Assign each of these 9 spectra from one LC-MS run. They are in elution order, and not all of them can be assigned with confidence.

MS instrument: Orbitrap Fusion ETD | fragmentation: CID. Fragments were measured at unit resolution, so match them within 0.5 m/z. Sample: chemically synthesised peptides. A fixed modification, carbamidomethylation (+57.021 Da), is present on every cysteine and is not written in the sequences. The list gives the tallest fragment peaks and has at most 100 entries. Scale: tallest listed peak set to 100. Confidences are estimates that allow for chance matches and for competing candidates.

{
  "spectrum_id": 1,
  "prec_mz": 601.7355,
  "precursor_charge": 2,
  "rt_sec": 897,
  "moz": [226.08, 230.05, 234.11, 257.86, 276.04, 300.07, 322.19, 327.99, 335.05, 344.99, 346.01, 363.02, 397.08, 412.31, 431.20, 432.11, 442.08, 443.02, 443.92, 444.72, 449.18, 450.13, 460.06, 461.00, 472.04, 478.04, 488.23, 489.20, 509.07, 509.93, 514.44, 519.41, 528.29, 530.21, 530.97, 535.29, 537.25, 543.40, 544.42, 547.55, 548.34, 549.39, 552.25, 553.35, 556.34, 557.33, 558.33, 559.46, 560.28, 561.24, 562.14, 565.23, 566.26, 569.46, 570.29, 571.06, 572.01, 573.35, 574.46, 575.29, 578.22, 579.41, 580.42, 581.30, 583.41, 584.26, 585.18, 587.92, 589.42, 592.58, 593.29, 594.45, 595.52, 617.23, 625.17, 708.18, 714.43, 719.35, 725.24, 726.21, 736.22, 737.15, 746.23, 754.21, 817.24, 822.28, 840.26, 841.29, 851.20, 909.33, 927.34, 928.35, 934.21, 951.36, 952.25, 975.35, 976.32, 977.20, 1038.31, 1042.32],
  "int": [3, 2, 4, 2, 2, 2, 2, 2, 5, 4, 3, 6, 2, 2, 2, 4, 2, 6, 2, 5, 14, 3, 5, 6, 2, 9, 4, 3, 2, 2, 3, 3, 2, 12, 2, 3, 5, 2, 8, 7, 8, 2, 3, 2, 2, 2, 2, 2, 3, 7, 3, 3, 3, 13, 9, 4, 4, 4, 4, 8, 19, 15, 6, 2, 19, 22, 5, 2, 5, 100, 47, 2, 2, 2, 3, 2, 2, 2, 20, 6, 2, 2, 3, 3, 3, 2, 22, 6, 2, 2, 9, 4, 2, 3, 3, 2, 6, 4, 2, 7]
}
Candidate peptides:
* CN[+0.9840]SDFENTSK [high]
PTMs: deamidation on N2; Chemical formula: C47H71N13O22S; Backbone bonds with an ion: 7 of 9
Fragment ions: 592.58 = precursor-18^2, 840.26 = y7, 725.24 = y6, 578.22 = y5, 449.18 = y4, 478.04 = b4, 927.34 = y8, 1042.32 = y9, 363.02 = b3, 841.29 = y7 M+1, 461.00 = b4-17, 460.06 = b4-18, 234.11 = y2, 344.99 = b3-18, 432.11 = y4-17, 928.35 = y8 M+1, 560.28 = y5-18, 754.21 = b6, 625.17 = b5, 736.22 = b6-18, 276.04 = b2, 431.20 = y4-18

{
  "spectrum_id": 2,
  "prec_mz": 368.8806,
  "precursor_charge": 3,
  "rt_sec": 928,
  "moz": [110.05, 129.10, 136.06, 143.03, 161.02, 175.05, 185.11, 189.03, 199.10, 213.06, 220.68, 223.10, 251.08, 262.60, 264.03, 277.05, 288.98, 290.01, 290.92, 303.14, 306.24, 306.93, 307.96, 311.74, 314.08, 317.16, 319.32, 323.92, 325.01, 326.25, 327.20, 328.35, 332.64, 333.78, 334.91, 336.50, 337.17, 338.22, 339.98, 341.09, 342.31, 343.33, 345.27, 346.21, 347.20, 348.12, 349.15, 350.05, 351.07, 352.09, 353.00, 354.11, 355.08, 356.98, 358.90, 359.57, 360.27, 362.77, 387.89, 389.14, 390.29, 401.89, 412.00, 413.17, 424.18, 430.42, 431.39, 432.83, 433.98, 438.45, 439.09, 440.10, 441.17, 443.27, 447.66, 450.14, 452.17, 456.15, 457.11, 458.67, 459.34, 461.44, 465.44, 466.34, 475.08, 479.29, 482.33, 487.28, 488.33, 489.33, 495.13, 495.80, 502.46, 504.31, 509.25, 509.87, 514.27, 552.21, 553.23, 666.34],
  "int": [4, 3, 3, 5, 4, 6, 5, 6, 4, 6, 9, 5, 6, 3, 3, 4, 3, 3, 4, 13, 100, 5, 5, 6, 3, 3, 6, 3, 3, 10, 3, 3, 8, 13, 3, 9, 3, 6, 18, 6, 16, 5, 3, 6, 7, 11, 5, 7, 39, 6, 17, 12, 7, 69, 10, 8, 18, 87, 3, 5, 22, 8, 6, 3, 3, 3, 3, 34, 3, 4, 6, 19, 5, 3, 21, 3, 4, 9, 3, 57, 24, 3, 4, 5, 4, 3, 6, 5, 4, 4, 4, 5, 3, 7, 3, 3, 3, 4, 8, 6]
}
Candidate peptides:
* STHLILHQR [high]
PTMs: none; Chemical formula: C48H81N17O13; Backbone bonds with an ion: 8 of 8; Cleavage: one end was not made by the enzyme
Fragment ions: 306.24 = y7^3, 362.77 = precursor-18^3, 458.67 = y7^2, 390.29 = y6^2, 440.10 = y3, 339.98 = y8^3, 303.14 = y2, 326.25 = b3, 553.23 = y4, 189.03 = b2, 175.05 = y1, 666.34 = y5, 441.17 = y3 M+1, 552.21 = b5, 110.05 = immonium H

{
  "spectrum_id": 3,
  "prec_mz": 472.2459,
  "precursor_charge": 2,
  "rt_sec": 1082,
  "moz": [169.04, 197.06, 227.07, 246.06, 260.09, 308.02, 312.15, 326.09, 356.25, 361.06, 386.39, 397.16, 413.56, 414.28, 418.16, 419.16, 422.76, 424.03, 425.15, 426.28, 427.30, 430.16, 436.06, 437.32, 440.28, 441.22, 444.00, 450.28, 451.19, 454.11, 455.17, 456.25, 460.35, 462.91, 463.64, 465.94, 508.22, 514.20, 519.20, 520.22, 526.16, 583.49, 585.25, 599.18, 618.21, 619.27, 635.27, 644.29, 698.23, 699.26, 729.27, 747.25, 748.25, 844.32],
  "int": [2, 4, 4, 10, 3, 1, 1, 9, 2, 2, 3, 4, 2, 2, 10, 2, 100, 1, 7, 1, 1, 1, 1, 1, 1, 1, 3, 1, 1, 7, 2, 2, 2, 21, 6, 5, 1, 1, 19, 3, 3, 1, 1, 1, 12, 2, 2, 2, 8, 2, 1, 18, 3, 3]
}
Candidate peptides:
* VPEVTGDAR [high]
PTMs: none; Chemical formula: C39H66N12O15; Backbone bonds with an ion: 6 of 8; Cleavage: one end was not made by the enzyme
Fragment ions: 422.76 = y8^2, 462.91 = precursor-18^2, 519.20 = y5, 747.25 = y7, 618.21 = y6, 246.06 = y2, 418.16 = y4, 326.09 = b3, 698.23 = b7, 425.15 = b4, 397.16 = a4, 197.06 = b2, 748.25 = y7 M+1, 526.16 = b5, 260.09 = y5^2, 520.22 = y5 M+1, 844.32 = y8, 619.27 = y6 M+1, 169.04 = a2, 419.16 = y4 M+1, 699.26 = b7 M+1, 426.28 = b4 M+1

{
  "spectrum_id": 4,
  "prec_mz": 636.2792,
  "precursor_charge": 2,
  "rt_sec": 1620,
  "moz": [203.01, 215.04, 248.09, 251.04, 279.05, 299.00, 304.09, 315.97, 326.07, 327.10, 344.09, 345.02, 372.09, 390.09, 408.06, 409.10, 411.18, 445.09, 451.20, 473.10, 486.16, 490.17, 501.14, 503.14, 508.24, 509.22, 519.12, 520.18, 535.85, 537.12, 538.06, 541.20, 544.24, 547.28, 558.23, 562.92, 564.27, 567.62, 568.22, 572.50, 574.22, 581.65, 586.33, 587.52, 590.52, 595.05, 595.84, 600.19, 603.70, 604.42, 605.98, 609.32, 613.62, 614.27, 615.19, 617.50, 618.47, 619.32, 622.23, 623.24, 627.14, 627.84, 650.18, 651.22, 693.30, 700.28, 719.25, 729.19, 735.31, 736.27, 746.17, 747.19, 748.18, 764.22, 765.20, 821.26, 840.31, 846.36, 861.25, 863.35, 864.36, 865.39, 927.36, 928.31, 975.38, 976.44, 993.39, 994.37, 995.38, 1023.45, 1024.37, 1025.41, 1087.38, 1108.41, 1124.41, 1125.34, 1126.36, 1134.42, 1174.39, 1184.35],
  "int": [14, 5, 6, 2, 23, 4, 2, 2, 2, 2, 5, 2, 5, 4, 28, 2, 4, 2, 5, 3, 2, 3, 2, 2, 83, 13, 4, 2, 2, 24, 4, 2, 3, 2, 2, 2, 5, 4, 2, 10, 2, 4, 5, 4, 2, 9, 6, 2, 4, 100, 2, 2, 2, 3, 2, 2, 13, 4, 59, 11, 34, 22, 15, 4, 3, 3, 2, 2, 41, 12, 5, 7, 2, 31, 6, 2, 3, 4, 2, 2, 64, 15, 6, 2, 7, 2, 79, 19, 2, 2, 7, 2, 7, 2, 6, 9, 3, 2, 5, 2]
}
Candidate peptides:
* M[+15.9949]MEELNPYTK [fairly high]
PTMs: oxidation on M1; Chemical formula: C54H86N12O19S2; Backbone bonds with an ion: 9 of 9
Fragment ions: 508.24 = y4, 993.39 = y8, 864.36 = y7, 622.23 = y5, 735.31 = y6, 627.14 = precursor-18^2, 764.22 = b6, 408.06 = b3, 537.12 = b4, 279.05 = b2, 994.37 = y8 M+1, 650.18 = b5, 865.39 = y7 M+1, 509.22 = y4 M+1, 736.27 = y6 M+1, 623.24 = y5 M+1, 1125.34 = b9, 1024.37 = b8, 747.19 = b6-17, 975.38 = y8-18, 765.20 = b6 M+1, 1124.41 = y9, 248.09 = y2, 746.17 = b6-18, 519.12 = b4-18, 390.09 = b3-18, 538.06 = b4 M+1, 651.22 = b5 M+1, 846.36 = y7-18, 411.18 = y3, 490.17 = y4-18, 1126.36 = b9 M+1, 409.10 = b3 M+1, 251.04 = a2, 861.25 = b7, 1025.41 = b8 M+1, 748.18 = b6-17 M+1, 520.18 = b4-18 M+1

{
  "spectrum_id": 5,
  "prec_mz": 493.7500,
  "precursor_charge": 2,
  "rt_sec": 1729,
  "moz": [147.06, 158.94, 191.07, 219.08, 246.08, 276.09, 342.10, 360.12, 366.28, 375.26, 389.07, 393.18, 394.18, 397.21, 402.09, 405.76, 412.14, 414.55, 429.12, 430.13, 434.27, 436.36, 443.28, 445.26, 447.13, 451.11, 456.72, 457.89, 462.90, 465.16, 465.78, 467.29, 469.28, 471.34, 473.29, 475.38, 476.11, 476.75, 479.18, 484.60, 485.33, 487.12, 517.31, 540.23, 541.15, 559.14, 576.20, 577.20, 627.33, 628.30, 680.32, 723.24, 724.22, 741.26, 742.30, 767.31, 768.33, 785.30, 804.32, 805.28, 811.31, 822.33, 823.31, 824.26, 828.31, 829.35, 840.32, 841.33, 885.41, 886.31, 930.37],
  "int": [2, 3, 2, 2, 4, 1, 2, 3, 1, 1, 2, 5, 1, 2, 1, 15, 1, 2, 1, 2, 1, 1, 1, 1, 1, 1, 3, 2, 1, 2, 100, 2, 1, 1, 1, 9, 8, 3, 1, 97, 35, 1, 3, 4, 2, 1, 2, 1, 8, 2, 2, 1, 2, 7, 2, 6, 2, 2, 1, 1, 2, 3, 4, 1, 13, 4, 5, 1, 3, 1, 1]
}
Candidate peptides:
* TGSNSFFVK [high]
PTMs: none; Chemical formula: C45H67N11O14; Backbone bonds with an ion: 6 of 8; Cleavage: one end was not made by the enzyme
Fragment ions: 484.60 = precursor-18^2, 405.76 = y7-18^2, 828.31 = y7, 627.33 = y5, 393.18 = y3, 840.32 = b8, 540.23 = y4, 823.31 = b8-17, 829.35 = y7 M+1, 822.33 = b8-18, 885.41 = y8, 158.94 = b2, 360.12 = b4, 628.30 = y5 M+1, 147.06 = y1, 342.10 = b4-18, 841.33 = b8 M+1, 886.31 = y8 M+1, 394.18 = y3 M+1, 824.26 = b8-17 M+1

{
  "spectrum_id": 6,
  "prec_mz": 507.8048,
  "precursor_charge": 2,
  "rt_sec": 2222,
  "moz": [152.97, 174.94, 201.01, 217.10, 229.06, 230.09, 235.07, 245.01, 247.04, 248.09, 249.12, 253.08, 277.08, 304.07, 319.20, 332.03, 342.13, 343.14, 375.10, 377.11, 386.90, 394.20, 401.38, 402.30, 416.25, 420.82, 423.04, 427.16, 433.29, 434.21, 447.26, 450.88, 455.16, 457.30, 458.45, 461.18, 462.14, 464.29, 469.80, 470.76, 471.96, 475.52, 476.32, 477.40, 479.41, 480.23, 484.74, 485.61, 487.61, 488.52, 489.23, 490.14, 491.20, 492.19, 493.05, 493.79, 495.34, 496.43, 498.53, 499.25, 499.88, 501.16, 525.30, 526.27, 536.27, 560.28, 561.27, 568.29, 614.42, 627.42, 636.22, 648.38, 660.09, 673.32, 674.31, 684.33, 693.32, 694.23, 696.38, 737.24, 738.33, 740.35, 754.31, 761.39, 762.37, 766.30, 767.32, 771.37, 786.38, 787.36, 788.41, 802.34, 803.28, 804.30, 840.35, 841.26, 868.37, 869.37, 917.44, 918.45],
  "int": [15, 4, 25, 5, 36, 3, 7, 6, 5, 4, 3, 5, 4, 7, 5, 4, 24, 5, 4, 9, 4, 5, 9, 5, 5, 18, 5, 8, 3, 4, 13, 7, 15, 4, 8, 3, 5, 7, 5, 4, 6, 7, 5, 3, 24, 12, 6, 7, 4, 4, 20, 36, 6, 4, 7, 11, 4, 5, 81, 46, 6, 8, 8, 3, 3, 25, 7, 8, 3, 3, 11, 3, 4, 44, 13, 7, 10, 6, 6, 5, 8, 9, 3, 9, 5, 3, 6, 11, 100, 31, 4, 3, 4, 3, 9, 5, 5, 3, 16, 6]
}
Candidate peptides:
* PMILLQATK [high]
PTMs: none; Chemical formula: C46H83N11O12S; Backbone bonds with an ion: 8 of 8; Cleavage: one end was not made by the enzyme
Fragment ions: 786.38 = y7, 498.53 = precursor-18^2, 673.32 = y6, 229.06 = b2, 787.36 = y7 M+1, 560.28 = y5, 201.01 = a2, 342.13 = b3, 917.44 = y8, 455.16 = b4, 447.26 = y4, 674.31 = y6 M+1, 568.29 = b5, 561.27 = y5 M+1, 696.38 = b6, 918.45 = y8 M+1, 767.32 = b7, 319.20 = y3, 868.37 = b8, 248.09 = y2, 869.37 = b8 M+1

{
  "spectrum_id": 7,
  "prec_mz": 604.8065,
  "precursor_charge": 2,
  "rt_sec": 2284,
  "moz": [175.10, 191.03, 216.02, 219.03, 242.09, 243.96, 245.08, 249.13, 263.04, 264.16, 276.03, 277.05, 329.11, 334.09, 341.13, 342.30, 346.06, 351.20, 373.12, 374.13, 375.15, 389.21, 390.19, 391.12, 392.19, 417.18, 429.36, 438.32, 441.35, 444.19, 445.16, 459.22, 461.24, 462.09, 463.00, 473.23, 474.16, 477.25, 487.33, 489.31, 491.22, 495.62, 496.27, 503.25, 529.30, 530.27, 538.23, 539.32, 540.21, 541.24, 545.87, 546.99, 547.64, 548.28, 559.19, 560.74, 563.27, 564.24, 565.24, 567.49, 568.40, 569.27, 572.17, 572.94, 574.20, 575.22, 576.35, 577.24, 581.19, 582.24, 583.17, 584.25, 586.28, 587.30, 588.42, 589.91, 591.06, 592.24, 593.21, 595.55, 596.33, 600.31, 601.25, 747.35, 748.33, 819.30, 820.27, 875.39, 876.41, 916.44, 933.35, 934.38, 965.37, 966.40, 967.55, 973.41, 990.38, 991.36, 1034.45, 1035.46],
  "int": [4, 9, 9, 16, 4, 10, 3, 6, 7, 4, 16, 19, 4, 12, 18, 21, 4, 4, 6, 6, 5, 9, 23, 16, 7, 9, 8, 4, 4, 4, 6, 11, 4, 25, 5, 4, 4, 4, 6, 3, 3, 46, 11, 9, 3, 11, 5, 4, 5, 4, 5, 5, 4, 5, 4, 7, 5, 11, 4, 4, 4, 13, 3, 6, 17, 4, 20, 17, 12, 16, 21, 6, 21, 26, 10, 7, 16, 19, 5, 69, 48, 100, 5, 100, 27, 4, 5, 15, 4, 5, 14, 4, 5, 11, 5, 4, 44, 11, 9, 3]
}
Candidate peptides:
* AFN[+0.9840]QFPNLTR [high]
PTMs: deamidation on N3; Chemical formula: C55H81N15O16; Backbone bonds with an ion: 9 of 9
Fragment ions: 600.31 = y5, 747.35 = y6, 595.55 = precursor-18^2, 495.62 = y8^2, 990.38 = y8, 748.33 = y6 M+1, 462.09 = b4, 592.24 = b5-17, 219.03 = b2, 276.03 = y2, 582.24 = y5-18, 875.39 = y7, 933.35 = b8, 569.27 = y9^2, 334.09 = b3, 581.19 = a5, 991.36 = y8 M+1, 389.21 = y3, 191.03 = a2, 1034.45 = b9, 503.25 = y4, 445.16 = b4-17, 593.21 = b5-17 M+1, 601.25 = y5 M+1, 916.44 = b8-17, 820.27 = b7, 463.00 = b4 M+1, 973.41 = y8-17, 175.10 = y1, 934.38 = b8 M+1, 876.41 = y7 M+1, 444.19 = b4-18, 1035.46 = b9 M+1

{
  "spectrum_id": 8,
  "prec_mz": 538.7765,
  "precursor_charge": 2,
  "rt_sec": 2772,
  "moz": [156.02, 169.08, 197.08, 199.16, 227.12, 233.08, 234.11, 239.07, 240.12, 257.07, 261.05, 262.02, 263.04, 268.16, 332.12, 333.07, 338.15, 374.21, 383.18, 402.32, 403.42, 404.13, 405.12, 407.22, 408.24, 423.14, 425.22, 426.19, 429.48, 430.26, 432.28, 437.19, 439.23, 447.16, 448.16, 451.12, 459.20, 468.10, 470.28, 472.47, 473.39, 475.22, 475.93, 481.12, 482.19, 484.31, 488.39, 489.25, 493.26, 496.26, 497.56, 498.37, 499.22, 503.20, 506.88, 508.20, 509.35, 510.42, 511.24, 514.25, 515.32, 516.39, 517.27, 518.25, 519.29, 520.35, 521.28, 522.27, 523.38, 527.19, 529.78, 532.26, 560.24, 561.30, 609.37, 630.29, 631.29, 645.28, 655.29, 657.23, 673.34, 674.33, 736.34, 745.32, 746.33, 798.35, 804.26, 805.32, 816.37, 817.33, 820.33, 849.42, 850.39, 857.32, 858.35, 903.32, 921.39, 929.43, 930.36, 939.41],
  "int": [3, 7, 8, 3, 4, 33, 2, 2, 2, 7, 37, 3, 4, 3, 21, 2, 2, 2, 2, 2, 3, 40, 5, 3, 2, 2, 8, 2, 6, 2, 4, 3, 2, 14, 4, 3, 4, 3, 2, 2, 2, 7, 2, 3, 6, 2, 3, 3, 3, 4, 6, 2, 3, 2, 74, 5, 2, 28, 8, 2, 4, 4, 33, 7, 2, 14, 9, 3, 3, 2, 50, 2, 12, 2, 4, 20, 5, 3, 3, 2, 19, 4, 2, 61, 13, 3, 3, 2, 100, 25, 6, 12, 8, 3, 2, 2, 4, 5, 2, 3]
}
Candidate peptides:
* M[+15.9949]LADLLFTH [high]
PTMs: oxidation on M1; Chemical formula: C49H77N11O14S; Backbone bonds with an ion: 8 of 8; Cleavage: one end was not made by the enzyme
Fragment ions: 816.37 = y7, 745.32 = y6, 529.78 = precursor-18^2, 404.13 = y3, 261.05 = b2, 517.27 = y4, 233.08 = a2, 817.33 = y7 M+1, 332.12 = b3, 630.29 = y5, 673.34 = b6, 447.16 = b4, 746.33 = y6 M+1, 560.24 = b5, 518.25 = y4 M+1, 257.07 = y2, 820.33 = b7, 929.43 = y8, 405.12 = y3 M+1, 631.29 = y5 M+1, 674.33 = b6 M+1, 448.16 = b4 M+1, 921.39 = b8, 798.35 = y7-18, 499.22 = y4-18, 156.02 = y1, 655.29 = b6-18, 239.07 = y2-18, 561.30 = b5 M+1, 930.36 = y8 M+1

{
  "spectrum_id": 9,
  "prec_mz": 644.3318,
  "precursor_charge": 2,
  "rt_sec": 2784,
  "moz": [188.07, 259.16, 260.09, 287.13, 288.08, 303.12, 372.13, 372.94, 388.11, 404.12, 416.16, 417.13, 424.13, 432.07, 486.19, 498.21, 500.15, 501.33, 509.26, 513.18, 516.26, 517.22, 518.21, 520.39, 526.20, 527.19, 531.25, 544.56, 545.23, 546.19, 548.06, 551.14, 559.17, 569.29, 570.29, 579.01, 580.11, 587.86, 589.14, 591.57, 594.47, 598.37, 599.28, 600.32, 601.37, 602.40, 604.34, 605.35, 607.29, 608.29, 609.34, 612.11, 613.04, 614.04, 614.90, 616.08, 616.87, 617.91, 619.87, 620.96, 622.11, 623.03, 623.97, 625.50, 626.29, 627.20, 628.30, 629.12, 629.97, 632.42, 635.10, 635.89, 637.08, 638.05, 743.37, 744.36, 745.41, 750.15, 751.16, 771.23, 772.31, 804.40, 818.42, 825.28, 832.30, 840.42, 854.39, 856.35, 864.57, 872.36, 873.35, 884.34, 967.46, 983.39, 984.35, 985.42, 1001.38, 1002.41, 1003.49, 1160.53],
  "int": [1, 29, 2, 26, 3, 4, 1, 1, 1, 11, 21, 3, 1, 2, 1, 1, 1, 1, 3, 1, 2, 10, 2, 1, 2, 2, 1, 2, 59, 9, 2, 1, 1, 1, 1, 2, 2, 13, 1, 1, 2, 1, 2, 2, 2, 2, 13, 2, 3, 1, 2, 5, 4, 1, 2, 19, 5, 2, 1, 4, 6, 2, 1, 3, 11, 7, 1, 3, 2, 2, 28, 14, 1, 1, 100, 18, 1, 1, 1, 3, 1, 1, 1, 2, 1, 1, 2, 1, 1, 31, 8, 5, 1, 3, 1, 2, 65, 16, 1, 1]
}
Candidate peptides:
* [+26.0157]-LFEEPELTQR [medium]
Fragment ions: 743.37 = y6, 1001.38 = y8, 545.23 = b4, 872.36 = y7, 259.16 = a2, 635.10 = precursor-18^2, 287.13 = b2, 416.16 = b3, 744.36 = y6 M+1, 1002.41 = y8 M+1, 404.12 = y3, 517.22 = y4, 546.19 = b4 M+1, 873.35 = y7 M+1, 884.34 = b7, 303.12 = y2, 983.39 = y8-18, 771.23 = b6, 417.13 = b3 M+1, 985.42 = b8, 518.21 = y4 M+1, 772.31 = b6 M+1